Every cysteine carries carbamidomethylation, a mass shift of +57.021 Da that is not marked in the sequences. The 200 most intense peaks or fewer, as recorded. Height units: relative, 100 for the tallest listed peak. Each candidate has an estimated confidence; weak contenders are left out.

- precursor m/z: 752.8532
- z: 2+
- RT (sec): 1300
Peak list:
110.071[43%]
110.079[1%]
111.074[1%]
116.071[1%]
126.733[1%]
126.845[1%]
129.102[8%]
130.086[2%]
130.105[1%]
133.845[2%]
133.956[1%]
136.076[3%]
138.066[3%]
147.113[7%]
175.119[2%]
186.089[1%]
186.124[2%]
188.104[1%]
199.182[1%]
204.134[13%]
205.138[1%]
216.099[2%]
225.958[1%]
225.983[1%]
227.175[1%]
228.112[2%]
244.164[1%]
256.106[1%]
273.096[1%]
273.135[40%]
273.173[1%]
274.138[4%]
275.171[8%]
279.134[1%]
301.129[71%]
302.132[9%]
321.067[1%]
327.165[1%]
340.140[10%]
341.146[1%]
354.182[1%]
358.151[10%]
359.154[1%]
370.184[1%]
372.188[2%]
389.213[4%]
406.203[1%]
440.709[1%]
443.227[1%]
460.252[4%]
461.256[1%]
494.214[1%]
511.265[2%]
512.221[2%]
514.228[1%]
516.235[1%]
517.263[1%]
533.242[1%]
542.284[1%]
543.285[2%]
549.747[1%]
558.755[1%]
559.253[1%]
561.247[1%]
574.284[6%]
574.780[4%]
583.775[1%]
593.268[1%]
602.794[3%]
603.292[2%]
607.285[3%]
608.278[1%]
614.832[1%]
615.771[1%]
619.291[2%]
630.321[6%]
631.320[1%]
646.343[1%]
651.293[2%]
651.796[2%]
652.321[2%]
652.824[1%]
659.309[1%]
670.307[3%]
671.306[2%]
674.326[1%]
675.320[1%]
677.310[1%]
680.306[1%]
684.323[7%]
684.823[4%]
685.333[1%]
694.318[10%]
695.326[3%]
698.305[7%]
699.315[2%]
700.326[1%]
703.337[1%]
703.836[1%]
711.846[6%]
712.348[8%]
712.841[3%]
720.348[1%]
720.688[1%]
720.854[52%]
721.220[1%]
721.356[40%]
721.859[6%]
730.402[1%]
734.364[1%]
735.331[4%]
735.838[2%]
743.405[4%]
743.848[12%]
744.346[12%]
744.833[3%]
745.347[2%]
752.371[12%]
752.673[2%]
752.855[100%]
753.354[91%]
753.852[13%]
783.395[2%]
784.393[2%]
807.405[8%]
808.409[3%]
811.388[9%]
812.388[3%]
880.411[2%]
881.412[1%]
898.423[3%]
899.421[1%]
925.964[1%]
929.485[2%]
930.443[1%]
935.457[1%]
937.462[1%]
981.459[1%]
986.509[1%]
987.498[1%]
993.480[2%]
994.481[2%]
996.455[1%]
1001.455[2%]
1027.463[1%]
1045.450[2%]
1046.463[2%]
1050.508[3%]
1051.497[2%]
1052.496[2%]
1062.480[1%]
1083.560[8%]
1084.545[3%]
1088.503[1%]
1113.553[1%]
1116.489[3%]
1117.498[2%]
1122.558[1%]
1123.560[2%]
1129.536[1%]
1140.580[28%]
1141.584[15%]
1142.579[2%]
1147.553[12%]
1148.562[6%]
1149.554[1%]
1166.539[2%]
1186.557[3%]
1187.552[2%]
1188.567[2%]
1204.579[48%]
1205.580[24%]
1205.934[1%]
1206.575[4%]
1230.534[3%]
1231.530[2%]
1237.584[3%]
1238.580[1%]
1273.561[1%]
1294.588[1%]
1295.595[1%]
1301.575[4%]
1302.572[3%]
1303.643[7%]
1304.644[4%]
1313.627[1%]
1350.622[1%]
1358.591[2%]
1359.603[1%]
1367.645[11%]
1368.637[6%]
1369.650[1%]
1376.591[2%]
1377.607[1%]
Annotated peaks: 147.113 (y1 +K), 204.134 (y2 +G), 275.171 (y3 +A), 389.213 (y4 +N), 460.252 (y5 +A), 607.285 (y6 +M[Oxidation]), 694.318 (y7 +S), 807.405 (y8 +L), 993.480 (y9 +W), 1050.508 (y10 +G), 1147.553 (y11 +P), 574.284 (y11 2+), 1204.579 (y12 +G), 602.794 (y12 2+), 1367.645 (y13 +Y), 684.323 (y13 2+), 301.129 (b2 +HY), 358.151 (b3 +G), 512.221 (b5 +PG), 698.305 (b6 +W), 811.388 (b7 +L), 406.203 (b7 2+), 898.423 (b8 +S), 1045.450 (b9 +M[Oxidation]), 1116.489 (b10 +A), 558.755 (b10 2+), 1230.534 (b11 +N), 615.771 (b11 2+), 1301.575 (b12 +A), 651.293 (b12 2+), 1358.591 (b13 +G), 129.102 (y1-H2O), 130.086 (y1-NH3), 186.124 (y2-H2O), 372.188 (y4-NH3), 443.227 (y5-NH3), 543.285 (y6-CH4SO), 630.321 (y7-CH4SO), 743.405 (y8-CH4SO), 929.485 (y9-CH4SO), 986.509 (y10-CH4SO), 1083.560 (y11-CH4SO), 1129.536 (y11-H2O), 542.284 (y11-CH4SO 2+), 1140.580 (y12-CH4SO), 1186.557 (y12-H2O), 1303.643 (y13-CH4SO), 1350.622 (y13-NH3), 652.321 (y13-CH4SO 2+), 675.320 (y13-H2O 2+), 340.140 (b3-H2O), 494.214 (b5-H2O), 880.411 (b8-H2O), 440.709 (b8-H2O 2+), 981.459 (b9-CH4SO), 514.228 (b9-H2O 2+), 1052.496 (b10-CH4SO), 549.747 (b10-H2O 2+), 1166.539 (b11-CH4SO), 1294.588 (b13-CH4SO), 273.135 (a2), 670.307 (a6), 783.395 (a7), 1088.503 (a10), 720.854 (precursor-CH4SO 2+), 743.848 (precursor-H2O 2+), 752.855 (precursor 2+), 186.089 (internal AN), 110.071 (immonium H), 136.076 (immonium Y), 111.074 (immonium H isotope), 130.105 (y1-H2O isotope), 205.138 (y2 isotope), 274.138 (a2 isotope), 302.132 (b2 isotope), 341.146 (b3-H2O isotope), 359.154 (b3 isotope), 461.256 (y5 isotope), 559.253 (b10 2+ isotope), 603.292 (y12 2+ isotope), 631.320 (y7-CH4SO isotope), 651.796 (b12 2+ isotope), 652.824 (y13-CH4SO 2+ isotope), 671.306 (a6 isotope), 684.823 (y13 2+ isotope), 695.326 (y7 isotope), 721.356 (precursor-CH4SO 2+ isotope), 721.859 (precursor-CH4SO 2+ 2nd isotope), 744.346 (precursor-H2O 2+ isotope), 753.354 (precursor 2+ isotope), 753.852 (precursor 2+ 2nd isotope), 784.393 (a7 isotope), 808.409 (y8 isotope), 812.388 (b7 isotope), 881.412 (b8-H2O isotope), 899.421 (b8 isotope), 994.481 (y9 isotope), 1117.498 (b10 isotope), 1141.584 (y12-CH4SO isotope), 1142.579 (y12-CH4SO 2nd isotope), 1148.562 (y11 isotope), 1187.552 (y12-H2O isotope), 1205.580 (y12 isotope), 1206.575 (y12 2nd isotope), 1231.530 (b11 isotope), 1295.595 (b13-CH4SO isotope), 1302.572 (b12 isotope), 1304.644 (y13-CH4SO isotope), 1359.603 (b13 isotope), 1368.637 (y13 isotope), 1369.650 (y13 2nd isotope)
Best candidate: HYGPGWLSM[Oxidation]ANAGK
Confidence: secure
Lower-ranked matches: none in contention
Chemical formula: C67H97N19O19S | Monoisotopic mass: 1503.6929 Da | Precursor error: -0.7 ppm | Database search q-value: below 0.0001 | Precursor neutral mass: 1503.692 Da | Order not shown by the fragments: none

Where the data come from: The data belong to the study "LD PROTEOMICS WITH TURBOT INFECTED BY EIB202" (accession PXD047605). Material from Scophthalmus maximus was analysed. Conditions of this sample: material: liver lipid droplets; time: 48 hours post-injection; treatment: PBS injection (control). The peptides result from digestion with trypsin. MS/MS on Q Exactive HF, fragmentation by HCD.